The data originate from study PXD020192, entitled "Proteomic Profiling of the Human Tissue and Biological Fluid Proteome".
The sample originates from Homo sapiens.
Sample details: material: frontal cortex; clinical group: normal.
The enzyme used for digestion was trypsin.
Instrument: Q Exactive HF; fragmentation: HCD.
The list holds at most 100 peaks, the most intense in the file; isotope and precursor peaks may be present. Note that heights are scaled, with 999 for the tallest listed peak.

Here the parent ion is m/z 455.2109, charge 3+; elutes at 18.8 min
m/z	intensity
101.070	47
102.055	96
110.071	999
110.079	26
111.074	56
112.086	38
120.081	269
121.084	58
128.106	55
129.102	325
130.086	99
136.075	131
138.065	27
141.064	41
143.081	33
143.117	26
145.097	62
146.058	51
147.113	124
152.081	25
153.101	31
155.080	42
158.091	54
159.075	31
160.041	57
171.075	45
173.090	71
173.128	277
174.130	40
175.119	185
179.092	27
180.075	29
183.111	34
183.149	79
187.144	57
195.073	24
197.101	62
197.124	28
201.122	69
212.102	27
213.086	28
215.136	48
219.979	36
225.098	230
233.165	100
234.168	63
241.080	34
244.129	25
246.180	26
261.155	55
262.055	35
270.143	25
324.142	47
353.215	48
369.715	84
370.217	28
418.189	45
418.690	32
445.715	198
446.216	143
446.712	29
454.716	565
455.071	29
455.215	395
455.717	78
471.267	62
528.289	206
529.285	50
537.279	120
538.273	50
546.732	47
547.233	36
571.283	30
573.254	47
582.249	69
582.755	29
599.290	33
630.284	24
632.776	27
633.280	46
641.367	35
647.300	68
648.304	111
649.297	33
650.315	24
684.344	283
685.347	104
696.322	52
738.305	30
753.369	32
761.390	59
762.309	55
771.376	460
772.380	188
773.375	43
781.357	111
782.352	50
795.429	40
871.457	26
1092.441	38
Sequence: VTASDKYC(cam)YEK [confident, 99%]
Mods: carbamidomethylation on C8 | Precursor mass error: -1.2 ppm | Explained intensity: 17% | Backbone bonds with an ion: 5 of 10 | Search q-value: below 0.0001 | From protein: Disintegrin and metalloproteinase domain-containing protein 22 (ADAM22, Q9P0K1) | Protein positions: 562-572 | Organism: Homo sapiens | Precursor neutral mass: 1362.611 Da
Peak assignments: 102.055 imm E, 129.102 y1-H2O, 130.086 y1-NH3, 136.075 imm Y, 147.113 y1, 173.128 a2, 174.130 a2+i, 183.111 b2-H2O, 201.122 b2, 546.732 y8²⁺, 547.233 y8²⁺+i, 573.254 y9-H2O²⁺, 582.249 y9²⁺, 582.755 y9²⁺+i, 632.776 y10²⁺, 762.309 y5, 1092.441 y8